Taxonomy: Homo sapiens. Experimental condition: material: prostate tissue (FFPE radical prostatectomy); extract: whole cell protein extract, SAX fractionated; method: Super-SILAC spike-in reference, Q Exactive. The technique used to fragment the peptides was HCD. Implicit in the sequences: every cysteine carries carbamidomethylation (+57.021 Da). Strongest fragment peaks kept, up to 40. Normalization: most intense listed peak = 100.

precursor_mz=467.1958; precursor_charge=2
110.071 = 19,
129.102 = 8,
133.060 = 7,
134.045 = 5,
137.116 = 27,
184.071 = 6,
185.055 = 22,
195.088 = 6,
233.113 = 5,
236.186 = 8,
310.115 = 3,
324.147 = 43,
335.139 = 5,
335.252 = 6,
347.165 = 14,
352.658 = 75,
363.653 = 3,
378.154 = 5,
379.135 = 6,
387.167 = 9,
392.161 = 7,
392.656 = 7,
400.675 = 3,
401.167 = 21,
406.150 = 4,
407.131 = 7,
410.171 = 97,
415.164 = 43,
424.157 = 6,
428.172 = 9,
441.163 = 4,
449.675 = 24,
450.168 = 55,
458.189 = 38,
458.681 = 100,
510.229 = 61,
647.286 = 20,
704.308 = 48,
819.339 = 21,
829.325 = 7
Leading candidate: NDGHYRGD, 0.99
Formula: C37H52N14O15; Monoisotopic mass: 932.3737 Da; Backbone bonds with an ion: 6 of 7; Organism: Homo sapiens; Measured neutral mass: 932.377 Da; Order not shown by the fragments: R6-G7
Peak annotations:
y_1: 134.045
y_3: 347.165
y_4: 510.229
y_5: 647.286
y_5 2+: 324.147
y_6: 704.308
y_6 2+: 352.658
y_7: 819.339
y_7 2+: 410.171
b_4: 424.157
b_7 2+: 400.675
y_7-H2O 2+: 401.167
b_4-H2O: 406.150
b_4-NH3: 407.131
b_6-NH3 2+: 363.653
b_7-NH3 2+: 392.161
prec-H2O 2+: 458.189
prec-NH3 2+: 458.681
int GH: 195.088
int DGH: 310.115
imm(H): 110.071